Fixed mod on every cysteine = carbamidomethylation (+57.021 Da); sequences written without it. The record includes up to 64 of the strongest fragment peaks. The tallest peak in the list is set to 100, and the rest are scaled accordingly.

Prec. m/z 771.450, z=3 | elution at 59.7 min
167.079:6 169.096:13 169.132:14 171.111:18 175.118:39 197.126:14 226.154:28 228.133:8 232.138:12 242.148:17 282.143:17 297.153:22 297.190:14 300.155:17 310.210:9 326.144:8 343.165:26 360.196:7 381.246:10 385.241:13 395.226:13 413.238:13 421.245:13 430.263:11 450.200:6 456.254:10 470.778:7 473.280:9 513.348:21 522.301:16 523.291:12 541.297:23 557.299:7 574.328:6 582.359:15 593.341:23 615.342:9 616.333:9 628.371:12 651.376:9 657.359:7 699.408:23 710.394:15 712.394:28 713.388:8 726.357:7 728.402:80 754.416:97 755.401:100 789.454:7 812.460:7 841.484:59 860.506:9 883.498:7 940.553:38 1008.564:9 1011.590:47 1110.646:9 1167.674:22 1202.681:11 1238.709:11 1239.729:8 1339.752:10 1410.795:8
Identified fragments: 169.096 -> b2; 228.133 -> int AGV; 242.148 -> int AVA; 297.153 -> int PAQ; 297.190 -> b3; 310.210 -> int PVL; 381.246 -> int PVLA; 385.241 -> int VLAT; 395.226 -> b8²⁺; 421.245 -> y8²⁺; 470.778 -> y9²⁺; 513.348 -> y4; 522.301 -> int PKPAQ; 593.341 -> b6; 628.371 -> y5; 651.376 -> b14²⁺; 699.408 -> y6; 789.454 -> b8; 841.484 -> y8; 860.506 -> y18²⁺; 940.553 -> y9; 1008.564 -> y21²⁺; 1011.590 -> y10; 1110.646 -> y11; 1167.674 -> y12; 1202.681 -> b13; 1238.709 -> y13; 1339.752 -> y14; 1410.795 -> y15
Candidate: APKPAQPVLATAGVAVAAADRPLK [near certain]
Mods: none; Molecular formula: C104H178N30O29; Matched intensity: 41%; Backbone bonds with an ion: 15 of 23; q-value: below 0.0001; Source protein: Cell division protein FtsZ (ftsZ, A0A0K2G883); Location: 336-359

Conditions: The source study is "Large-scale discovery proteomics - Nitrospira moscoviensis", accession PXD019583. The analysed material came from Nitrospira moscoviensis. Sample details: run type: fraction series; strain: M-1; genome: NZ_CP011801.1; material: cells; medium: NOB mineral salts medium with nitrite; setting: membrane bioreactor, steady state; extract: soluble protein fraction, high pH reversed-phase fractionated; fraction: high pH fraction 6. Enzymatic digestion was performed using trypsin. Mass spectrometer used: Q Exactive.